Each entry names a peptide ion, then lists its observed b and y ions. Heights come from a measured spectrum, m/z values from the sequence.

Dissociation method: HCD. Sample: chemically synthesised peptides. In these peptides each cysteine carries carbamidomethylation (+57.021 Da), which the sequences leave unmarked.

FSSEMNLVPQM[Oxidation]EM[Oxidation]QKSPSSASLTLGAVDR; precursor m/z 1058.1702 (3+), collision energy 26
(175.119,315) y1
(235.108,123) b2
(290.146,91) y2
(389.214,50) y3
(451.182,106) b4
(517.273,173) y5
(696.266,80) b6
(731.405,161) y7
(809.350,232) b7
(844.489,65) y8
(908.418,240) b8
(931.521,182) y9
(1020.490,54) y19++
(1089.590,79) y11
(1133.046,1000) y21++
(1176.622,91) y12
(1182.580,144) y22++
(1273.675,432) y13
(1360.707,275) y14

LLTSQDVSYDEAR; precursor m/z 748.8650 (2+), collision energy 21
(175.119,56) y1
(227.175,621) b2
(246.156,108) y2
(328.223,311) b3
(375.199,91) y3
(415.255,61) b4
(490.226,187) y4
(541.741,119) y9++
(543.314,163) b5
(585.257,77) y10++
(635.781,1000) y11++
(653.289,245) y5
(658.341,185) b6
(692.323,190) y12++
(757.409,232) b7
(839.389,324) y7
(844.441,46) b8
(954.416,595) y8
(1007.504,30) b9
(1082.475,288) y9
(1122.531,35) b10
(1169.507,444) y10
(1251.574,24) b11
(1270.555,639) y11
(1322.611,11) b12
(1383.639,19) y12

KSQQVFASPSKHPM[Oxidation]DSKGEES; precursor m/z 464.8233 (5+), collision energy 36
(106.050,1000) y1
(216.134,437) b2
(236.629,102) b4++
(344.193,279) b3
(395.216,95) b7++
(438.732,44) b8++
(472.251,622) b4
(482.217,424) y13+++
(498.203,586) y9++
(511.228,247) y14+++
(566.732,107) y10++
(571.320,156) b5
(583.930,176) y16+++
(591.286,107) b16+++
(636.284,149) y6
(674.296,134) y12++
(722.822,749) y13++
(766.338,504) y14++
(801.857,183) y15++
(995.399,149) y9

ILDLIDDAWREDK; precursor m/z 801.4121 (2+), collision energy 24
(147.113,205) y1
(227.175,294) b2
(262.140,252) y2
(342.202,1000) b3
(391.182,59) y3
(455.286,625) b4
(517.731,12) y8++
(547.283,170) y4
(568.370,184) b5
(574.273,41) y9++
(630.815,483) y10++
(683.397,176) b6
(688.328,674) y11++
(728.359,34) b12++
(733.363,148) y5
(744.870,328) y12++
(798.424,165) b7
(804.400,417) y6
(869.461,34) b8
(919.427,408) y7
(1034.454,860) y8
(1147.538,454) y9
(1211.642,59) b10
(1260.622,134) y10
(1340.684,138) b11
(1375.649,366) y11
(1455.711,133) b12
(1488.733,29) y12

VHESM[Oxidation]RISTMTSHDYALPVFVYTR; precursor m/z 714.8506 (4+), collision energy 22
(175.119,48) y1
(237.135,138) b2
(439.230,127) y3
(441.248,702) y7++
(497.790,71) y8++
(505.234,48) b13+++
(538.298,118) y4
(543.577,117) b14+++
(597.931,256) b15+++
(621.610,1000) b16+++
(659.305,549) b17+++
(685.367,320) y5
(691.656,97) b18+++
(724.679,47) b19+++
(757.348,52) b13++
(773.701,51) b20+++
(784.435,108) y6
(874.089,194) y22+++
(881.488,804) y7
(900.443,45) y15++
(931.912,440) b16++
(988.454,561) b17++
(994.572,62) y8
(1086.514,78) b19++

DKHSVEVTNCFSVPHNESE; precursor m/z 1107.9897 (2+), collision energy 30
(235.092,18) y2
(244.129,30) b2
(381.188,41) b3
(468.220,53) b4
(567.289,90) b5
(615.237,106) y5
(696.331,94) b6
(702.814,17) b12++
(712.290,1000) y6
(795.400,103) b7
(811.358,60) y7
(869.404,62) b15++
(896.447,36) b8
(898.390,36) y8
(926.426,32) b16++
(986.429,103) y17++
(990.947,58) b17++
(1010.490,26) b9
(1034.463,30) b18++
(1045.458,28) y9
(1050.476,87) y18++
(1170.521,26) b10
(1205.489,17) y10
(1317.589,24) b11
(1319.532,19) y11
(1404.621,22) b12
(1420.580,35) y12
(1503.690,68) b13

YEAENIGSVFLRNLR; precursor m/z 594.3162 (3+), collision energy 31
(175.119,93) y1
(293.113,222) b2
(364.150,36) b3
(402.246,30) y3
(493.193,20) b4
(531.314,217) y9++
(587.856,65) y10++
(644.878,203) y11++
(709.399,185) y12++
(744.918,1000) y13++
(809.439,205) y14++

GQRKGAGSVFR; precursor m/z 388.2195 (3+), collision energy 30
(161.597,5) y2++
(171.598,6) b3++
(175.119,392) y1
(186.087,91) b2
(211.132,49) y3++
(235.645,33) b4++
(254.648,44) y4++
(264.156,224) b5++
(283.158,14) y5++
(299.675,243) b6++
(318.677,10) y6++
(322.187,781) y2
(328.185,42) b7++
(342.188,110) b3
(371.701,75) b8++
(411.235,41) y8++
(421.256,515) y3
(470.283,214) b4
(489.286,321) y9++
(494.770,34) b10++
(508.288,459) y4
(527.305,156) b5
(553.315,62) y10++
(565.309,1000) y5
(598.342,57) b6
(636.346,188) y6
(655.363,42) b7
(693.368,189) y7
(742.395,32) b8
(821.463,13) y8
(841.464,11) b9

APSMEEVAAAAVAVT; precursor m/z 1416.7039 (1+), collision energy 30
(516.212,176) b5
(645.255,443) b6
(744.323,853) b7
(815.360,854) b8
(886.398,875) b9
(957.435,1000) b10
(1028.472,432) b11
(1127.540,160) b12

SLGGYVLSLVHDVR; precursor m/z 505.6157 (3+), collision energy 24
(175.119,11) y1
(201.123,200) b2
(258.145,20) b3
(263.640,5) y4++
(274.187,140) y2
(313.174,4) y5++
(315.166,9) b4
(369.716,5) y6++
(389.214,24) y3
(413.233,27) y7++
(469.775,63) y8++
(478.230,7) b5
(519.309,82) y9++
(526.273,67) y4
(577.298,15) b6
(600.840,37) y10++
(625.342,64) y5
(629.351,70) y11++
(657.862,1000) y12++
(690.382,10) b7
(714.404,13) y13++
(738.426,45) y6
(825.458,121) y7
(938.542,78) y8
(1037.610,11) y9

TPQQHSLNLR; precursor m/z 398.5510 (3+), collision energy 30
(175.119,265) y1
(199.108,83) b2
(288.203,121) y2
(296.646,46) b5++
(301.685,18) y5++
(327.166,12) b3
(340.162,15) b6++
(370.214,274) y6++
(402.246,615) y3
(434.243,41) y7++
(455.225,46) b4
(498.273,109) y8++
(515.330,536) y4
(546.799,704) y9++
(592.284,12) b5
(602.362,1000) y5
(739.421,621) y6
(867.480,384) y7
(995.538,43) y8

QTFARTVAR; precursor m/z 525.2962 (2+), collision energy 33
(175.119,1000) y1
(230.114,108) b2
(246.156,104) y2
(301.690,19) y5++
(337.209,34) y6++
(345.224,85) y3
(377.182,15) b3
(446.272,327) y4
(461.267,73) y8++
(604.320,53) b5
(705.368,31) b6
(804.436,206) b7
(875.473,355) b8
(921.526,15) y8

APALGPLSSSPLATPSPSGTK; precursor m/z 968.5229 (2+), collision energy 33
(147.113,48) y1
(169.097,508) b2
(240.134,574) b3
(305.182,69) y3
(353.218,158) b4
(392.214,50) y4
(410.240,211) b5
(489.267,519) y5
(576.299,71) y6
(620.377,86) b7
(673.352,1000) y7
(707.409,63) b8
(763.907,71) y16++
(774.399,317) y8
(792.417,85) y17++
(845.436,189) y9
(1055.573,528) y11
(1142.605,158) y12
(1229.637,184) y13
(1316.669,219) y14
(1429.753,52) y15
(1526.806,161) y16
(1583.828,180) y17

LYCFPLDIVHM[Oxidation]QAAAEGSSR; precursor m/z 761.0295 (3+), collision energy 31
(136.073,202) imm. Y
(175.119,36) y1
(262.151,13) y2
(277.155,192) b2
(349.183,36) y3
(406.204,60) y4
(437.185,310) b3
(512.230,16) y10++
(535.247,31) y5
(580.759,106) y11++
(584.254,14) b4
(606.284,61) y6
(630.294,44) y12++
(677.321,72) y7
(686.836,44) y13++
(744.349,89) y14++
(748.358,56) y8
(800.891,67) y15++
(849.417,1000) y16++
(876.417,59) y9
(922.952,339) y17++
(1002.967,241) y18++
(1023.452,74) y10
(1084.499,30) y19++
(1160.511,113) y11
(1259.580,48) y12
(1372.664,13) y13